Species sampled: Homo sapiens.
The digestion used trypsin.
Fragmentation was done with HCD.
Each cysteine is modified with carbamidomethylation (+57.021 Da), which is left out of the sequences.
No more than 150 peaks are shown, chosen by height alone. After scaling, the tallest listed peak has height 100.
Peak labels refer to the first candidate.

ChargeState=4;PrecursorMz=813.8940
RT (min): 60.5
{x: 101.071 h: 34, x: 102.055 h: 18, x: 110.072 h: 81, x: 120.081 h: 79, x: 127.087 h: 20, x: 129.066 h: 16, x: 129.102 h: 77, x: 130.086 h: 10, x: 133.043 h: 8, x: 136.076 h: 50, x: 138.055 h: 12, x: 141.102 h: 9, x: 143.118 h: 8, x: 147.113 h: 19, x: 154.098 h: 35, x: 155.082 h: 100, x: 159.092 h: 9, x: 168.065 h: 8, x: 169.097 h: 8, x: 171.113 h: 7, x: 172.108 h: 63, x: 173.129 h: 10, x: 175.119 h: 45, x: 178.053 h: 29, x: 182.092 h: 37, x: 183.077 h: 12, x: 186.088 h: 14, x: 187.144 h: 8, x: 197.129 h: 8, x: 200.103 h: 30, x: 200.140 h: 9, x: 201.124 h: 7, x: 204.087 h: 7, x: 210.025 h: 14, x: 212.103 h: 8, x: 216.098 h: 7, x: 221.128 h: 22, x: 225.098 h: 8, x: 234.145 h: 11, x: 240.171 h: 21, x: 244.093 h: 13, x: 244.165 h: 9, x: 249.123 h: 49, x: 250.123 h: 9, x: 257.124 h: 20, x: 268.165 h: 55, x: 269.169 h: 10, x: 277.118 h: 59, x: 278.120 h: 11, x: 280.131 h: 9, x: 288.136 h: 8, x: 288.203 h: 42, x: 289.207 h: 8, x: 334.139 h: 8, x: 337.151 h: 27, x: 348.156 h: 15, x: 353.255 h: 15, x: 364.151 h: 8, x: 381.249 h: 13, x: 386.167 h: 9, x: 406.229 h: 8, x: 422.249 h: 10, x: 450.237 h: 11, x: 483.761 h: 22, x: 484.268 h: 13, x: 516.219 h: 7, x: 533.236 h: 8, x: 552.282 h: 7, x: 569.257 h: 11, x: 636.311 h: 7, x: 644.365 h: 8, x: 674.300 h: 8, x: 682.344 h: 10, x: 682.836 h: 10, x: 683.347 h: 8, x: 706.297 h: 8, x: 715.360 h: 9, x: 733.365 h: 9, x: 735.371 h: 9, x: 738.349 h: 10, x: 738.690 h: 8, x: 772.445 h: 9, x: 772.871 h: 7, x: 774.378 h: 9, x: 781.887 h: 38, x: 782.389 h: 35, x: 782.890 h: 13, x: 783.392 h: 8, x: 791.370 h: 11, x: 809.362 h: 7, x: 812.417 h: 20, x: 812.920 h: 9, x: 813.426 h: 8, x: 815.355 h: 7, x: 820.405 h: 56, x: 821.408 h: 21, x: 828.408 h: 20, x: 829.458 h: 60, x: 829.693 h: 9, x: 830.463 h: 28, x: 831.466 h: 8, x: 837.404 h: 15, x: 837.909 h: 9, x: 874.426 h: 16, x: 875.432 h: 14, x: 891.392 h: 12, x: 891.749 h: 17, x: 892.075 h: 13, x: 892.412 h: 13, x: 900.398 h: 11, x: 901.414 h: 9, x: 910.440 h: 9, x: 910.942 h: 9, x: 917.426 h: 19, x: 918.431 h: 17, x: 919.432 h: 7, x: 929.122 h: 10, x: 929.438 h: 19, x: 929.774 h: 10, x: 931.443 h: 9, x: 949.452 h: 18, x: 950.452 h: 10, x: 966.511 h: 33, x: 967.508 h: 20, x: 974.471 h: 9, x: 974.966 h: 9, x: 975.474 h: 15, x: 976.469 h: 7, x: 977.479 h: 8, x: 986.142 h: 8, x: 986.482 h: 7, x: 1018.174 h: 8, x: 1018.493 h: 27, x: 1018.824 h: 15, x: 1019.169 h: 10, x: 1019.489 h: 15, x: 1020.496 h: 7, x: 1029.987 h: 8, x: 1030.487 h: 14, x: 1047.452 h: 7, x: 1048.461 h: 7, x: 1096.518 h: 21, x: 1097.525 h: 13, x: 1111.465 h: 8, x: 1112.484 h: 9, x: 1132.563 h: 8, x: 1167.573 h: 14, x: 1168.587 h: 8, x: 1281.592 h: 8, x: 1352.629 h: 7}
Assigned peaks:
ion	m/z
Imm-H	110.072
a2	172.108
y9	829.458
PGL internal	268.165
y1	175.119
y2	288.203
y16 2+	781.887
b2-H2O	182.092
y16 2+ M+1	782.389
a1	101.071
y10	966.511
b2	200.103
y9 M+1	830.463
b4-NH3	337.151
y10 2+	483.761
y10 M+1	967.508
GAGA internal	257.124
Imm-E	102.055
y19 2+ M+2	975.474
y17-NH3 2+	837.404
GGA internal	186.088
y20-NH3 2+ M+1	1030.487
y16 2+ M+2	782.890
PGLL internal	381.249
b2-NH3	183.077
b5-NH3	450.237
y14 2+	682.836
y21 3+	738.349
PGL internal M+1	269.169
y26 3+	929.122
y18 2+	910.440
y8	772.445
y19 2+	974.471
Imm-W	159.092
QQE internal	386.167
y19 2+ M+1	974.966
y17-NH3 2+ M+1	837.909
y15 2+	733.365
y18 2+ M+1	910.942
b3-NH3	280.131
y29 3+	1018.174
y9 M+2	831.466
y21 3+ M+1	738.690
y2 M+1	289.207
y6	644.365
y16 2+ M+3	783.392
y20-NH3 2+	1029.987
y9-H2O 2+	406.229
b14-NH3 2+	772.871
y11 2+	552.282
Putative peptide: QAPGLLWDASHQQEQPTSSSHHGGAGAVEIR with an M+1 precursor
Estimated confidence: 0.80
Other contenders: QAPGLLWDASHQ[+0.9840]QEQPTSSSHHGGAGAVEIR - 0.10